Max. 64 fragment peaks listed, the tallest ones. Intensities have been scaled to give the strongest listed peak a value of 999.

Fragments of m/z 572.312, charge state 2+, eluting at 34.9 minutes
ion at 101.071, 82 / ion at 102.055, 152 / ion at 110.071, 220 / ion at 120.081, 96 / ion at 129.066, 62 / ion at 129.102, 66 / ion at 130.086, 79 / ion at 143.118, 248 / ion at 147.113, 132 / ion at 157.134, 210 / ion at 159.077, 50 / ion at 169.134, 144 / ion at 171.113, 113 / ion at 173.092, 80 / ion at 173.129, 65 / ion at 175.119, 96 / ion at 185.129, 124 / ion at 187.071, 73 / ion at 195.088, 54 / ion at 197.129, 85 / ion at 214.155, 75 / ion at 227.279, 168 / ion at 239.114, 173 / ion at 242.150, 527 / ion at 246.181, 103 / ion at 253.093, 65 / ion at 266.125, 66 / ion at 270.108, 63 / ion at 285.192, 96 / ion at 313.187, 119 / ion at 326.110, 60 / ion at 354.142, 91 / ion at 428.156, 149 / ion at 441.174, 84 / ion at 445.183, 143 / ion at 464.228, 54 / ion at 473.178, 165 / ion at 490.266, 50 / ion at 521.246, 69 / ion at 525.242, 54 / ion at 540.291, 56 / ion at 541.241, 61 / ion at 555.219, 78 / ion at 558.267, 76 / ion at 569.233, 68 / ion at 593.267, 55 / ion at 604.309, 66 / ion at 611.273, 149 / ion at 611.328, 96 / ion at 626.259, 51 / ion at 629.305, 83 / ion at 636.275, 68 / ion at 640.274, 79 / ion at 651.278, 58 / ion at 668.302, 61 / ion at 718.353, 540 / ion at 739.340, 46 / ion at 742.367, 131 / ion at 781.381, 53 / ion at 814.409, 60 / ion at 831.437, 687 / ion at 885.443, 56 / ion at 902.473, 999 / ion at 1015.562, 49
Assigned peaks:
147.113	y1 +K
246.181	y2 +V
604.309	y5 +D[-18.0106]NF
718.353	y6 +N
831.437	y7 +L
902.473	y8 +A
1015.562	y9 +I
129.066	b2 +AG
242.150	b3 +I
313.187	b4 +A
129.102	y1-H2O
130.086	y1-NH3
490.266	y4-NH3
814.409	y7-NH3
885.443	y8-NH3
101.071	a2
214.155	a3
285.192	a4
143.118	internal-GI-CO
157.134	internal-IA-CO
171.113	internal-GI
185.129	internal-IA
326.110	internal-ND[-18.0106]N
473.178	internal-ND[-18.0106]NF
120.081	imm(F)
Leading candidate: AGIALND[-18.0106]NFVK
Reliability: high, 90%
Modifications: dehydration on D7
Formula: C52H82N14O15
Monoisotopic mass: 1142.6084 Da
Share of listed intensity explained: 58%
Cleavages seen: 7 of 10
Residues the ladder does not order: A1-G2, D7-F9

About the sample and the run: Protease: trypsin. Peptide fragmentation: HCD.